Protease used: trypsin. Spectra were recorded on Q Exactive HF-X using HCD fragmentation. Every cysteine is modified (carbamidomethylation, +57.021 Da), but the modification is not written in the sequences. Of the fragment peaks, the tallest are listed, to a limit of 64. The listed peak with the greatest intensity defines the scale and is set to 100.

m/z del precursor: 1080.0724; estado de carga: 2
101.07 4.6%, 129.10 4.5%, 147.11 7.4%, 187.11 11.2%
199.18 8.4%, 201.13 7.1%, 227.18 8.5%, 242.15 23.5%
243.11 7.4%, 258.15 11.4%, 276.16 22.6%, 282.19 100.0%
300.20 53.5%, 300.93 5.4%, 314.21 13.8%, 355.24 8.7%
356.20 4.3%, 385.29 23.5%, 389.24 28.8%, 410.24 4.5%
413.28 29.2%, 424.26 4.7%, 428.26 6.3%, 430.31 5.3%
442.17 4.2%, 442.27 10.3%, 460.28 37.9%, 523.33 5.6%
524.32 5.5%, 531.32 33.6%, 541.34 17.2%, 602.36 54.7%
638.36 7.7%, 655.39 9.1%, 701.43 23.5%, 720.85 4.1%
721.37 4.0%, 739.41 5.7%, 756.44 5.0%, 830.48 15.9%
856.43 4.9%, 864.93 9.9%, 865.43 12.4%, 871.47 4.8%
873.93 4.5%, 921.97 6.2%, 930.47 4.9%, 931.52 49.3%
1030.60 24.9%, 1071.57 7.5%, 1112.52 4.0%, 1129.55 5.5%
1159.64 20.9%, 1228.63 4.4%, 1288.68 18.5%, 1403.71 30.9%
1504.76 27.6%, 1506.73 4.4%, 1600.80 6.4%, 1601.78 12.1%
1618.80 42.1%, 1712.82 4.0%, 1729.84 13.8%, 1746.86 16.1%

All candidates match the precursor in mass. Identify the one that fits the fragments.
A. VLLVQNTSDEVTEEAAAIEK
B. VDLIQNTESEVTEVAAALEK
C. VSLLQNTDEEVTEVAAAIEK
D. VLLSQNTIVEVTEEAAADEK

Choose C, VSLLQNTDEEVTEVAAAIEK.

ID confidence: 0.99
Fragment assignments: imm Q at 101.07; y1-18 at 129.10; y1 at 147.11; b2 at 187.11; int LL-28 at 199.18; int SL at 201.13; int LL at 227.18; int LQ at 242.15; int QN at 243.11; y2-18 at 258.15; y2 at 276.16; b3-18 at 282.19; b3 at 300.20; int SLL at 314.21; int LLQ at 355.24; int LQN at 356.20; a4 at 385.29; y3 at 389.24; b4 at 413.28; y4-18 at 442.27; y4 at 460.28; b5-18 at 523.33; b5-17 at 524.32; y5 at 531.32; b5 at 541.34; y6 at 602.36; b6-17 at 638.36; b6 at 655.39; y7 at 701.43; b7-17 at 739.41; b7 at 756.44; y8 at 830.48; y16-18(2+) at 864.93; y16-17(2+) at 865.43; y16(2+) at 873.93; y17-17(2+) at 921.97; y17(2+) at 930.47; y9 at 931.52; y10 at 1030.60; p-17(2+) at 1071.57; b10-17 at 1112.52; b10 at 1129.55; y11 at 1159.64; b11 at 1228.63; y12 at 1288.68; y13 at 1403.71; y14 at 1504.76; y15-18 at 1600.80; y15-17 at 1601.78; y15 at 1618.80; y16-17 at 1729.84; y16 at 1746.86